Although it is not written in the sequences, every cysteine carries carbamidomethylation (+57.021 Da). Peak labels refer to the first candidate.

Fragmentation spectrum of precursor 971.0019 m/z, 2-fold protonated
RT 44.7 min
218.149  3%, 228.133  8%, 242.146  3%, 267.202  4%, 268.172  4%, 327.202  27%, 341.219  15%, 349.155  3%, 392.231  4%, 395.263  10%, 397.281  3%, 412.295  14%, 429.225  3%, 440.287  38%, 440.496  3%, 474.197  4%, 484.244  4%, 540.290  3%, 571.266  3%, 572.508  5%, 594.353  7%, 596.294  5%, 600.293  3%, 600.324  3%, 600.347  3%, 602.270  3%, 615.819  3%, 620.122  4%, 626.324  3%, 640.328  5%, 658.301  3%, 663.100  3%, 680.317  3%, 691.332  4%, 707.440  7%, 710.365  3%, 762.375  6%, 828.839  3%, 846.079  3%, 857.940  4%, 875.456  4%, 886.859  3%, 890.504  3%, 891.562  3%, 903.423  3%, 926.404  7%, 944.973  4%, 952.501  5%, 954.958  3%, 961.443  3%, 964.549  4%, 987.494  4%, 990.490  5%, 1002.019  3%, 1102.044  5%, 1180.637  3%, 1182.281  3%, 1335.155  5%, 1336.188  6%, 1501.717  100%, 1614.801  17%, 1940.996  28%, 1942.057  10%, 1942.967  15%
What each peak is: y2 at 218.149, b3 at 228.133, b4 at 327.202, b5 at 440.287, internal DTAW at 474.197, b7 at 594.353, y6 at 691.332, b8 at 707.440, y7 at 762.375, y8 at 875.456, y9 at 990.490, y14 at 1501.717, y15 at 1614.801, precursor at 1940.996
Leading candidate: GAVVLPGLDEDLADTAWAK
How sure: 99%
Modified residues: none; Monoisotopic mass: 1939.9891 Da; Precursor mass error: +0.1 ppm; Cleavages seen: 10 of 18; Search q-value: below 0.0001; Protein match: ATP-dependent nuclease subunit B AddB (addB, A0A0H3CC48); Protein's organism: Caulobacter vibrioides

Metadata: The biological source of the sample is Caulobacter vibrioides NA1000. The sample: strain: NA1000; material: whole cells. Digestion enzyme: trypsin. The peptides were measured on timsTOF Pro.